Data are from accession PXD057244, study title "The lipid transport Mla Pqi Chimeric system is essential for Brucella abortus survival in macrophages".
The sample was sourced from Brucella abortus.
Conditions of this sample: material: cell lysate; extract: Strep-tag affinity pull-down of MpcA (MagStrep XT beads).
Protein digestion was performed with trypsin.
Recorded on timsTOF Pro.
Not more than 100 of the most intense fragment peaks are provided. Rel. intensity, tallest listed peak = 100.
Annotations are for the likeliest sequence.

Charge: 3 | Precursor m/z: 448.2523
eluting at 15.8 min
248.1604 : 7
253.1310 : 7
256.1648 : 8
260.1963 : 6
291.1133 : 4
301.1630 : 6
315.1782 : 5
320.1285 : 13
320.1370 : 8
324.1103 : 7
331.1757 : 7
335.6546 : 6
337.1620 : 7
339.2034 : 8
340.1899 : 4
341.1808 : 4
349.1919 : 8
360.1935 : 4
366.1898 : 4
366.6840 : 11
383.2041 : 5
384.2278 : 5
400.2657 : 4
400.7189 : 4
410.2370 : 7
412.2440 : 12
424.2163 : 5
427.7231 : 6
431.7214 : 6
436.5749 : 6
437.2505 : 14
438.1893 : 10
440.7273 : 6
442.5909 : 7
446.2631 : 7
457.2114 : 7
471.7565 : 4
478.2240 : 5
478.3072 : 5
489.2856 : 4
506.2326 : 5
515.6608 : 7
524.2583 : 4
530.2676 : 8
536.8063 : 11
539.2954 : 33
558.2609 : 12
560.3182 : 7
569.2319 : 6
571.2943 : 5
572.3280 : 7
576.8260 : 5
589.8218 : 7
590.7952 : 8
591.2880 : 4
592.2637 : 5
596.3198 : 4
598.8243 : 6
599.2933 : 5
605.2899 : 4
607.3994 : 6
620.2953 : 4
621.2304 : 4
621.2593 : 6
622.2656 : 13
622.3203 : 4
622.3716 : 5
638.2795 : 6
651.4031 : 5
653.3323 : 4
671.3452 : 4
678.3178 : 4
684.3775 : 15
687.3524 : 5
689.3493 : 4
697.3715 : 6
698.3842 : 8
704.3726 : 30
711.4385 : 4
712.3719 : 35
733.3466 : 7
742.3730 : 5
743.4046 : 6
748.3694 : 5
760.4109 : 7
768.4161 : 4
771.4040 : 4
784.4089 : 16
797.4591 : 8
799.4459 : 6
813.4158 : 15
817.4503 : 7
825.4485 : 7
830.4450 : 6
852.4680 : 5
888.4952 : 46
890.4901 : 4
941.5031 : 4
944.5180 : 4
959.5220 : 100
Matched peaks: 248.16: y2; 704.37: y6; 817.45: y7; 888.50: y8; 959.52: y9; 536.81: y10++; 572.33: y11++; 384.23: b4; 598.82: b12++; 687.35: y6-NH3; 799.45: y7-H2O; 400.72: y7-NH3++; 941.50: y9-H2O; 471.76: y9-NH3++; 253.13: b3-H2O; 437.25: b5-H2O; 446.26: b9-H2O++; 539.30: b11-H2O++; 589.82: b12-H2O++; 256.16: int AAI
Putative IDs:
1. QAAIAAINRGETK | almost certain
Modified residues: none
Elemental formula: C56H99N19O19
Monoisotopic mass: 1341.7365 Da
Bond coverage: 8 of 12
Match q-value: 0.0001
Taxon: Brucella abortus
Measured neutral mass: 1341.735 Da
Residues the ladder does not order: Q1-A2, N8-E11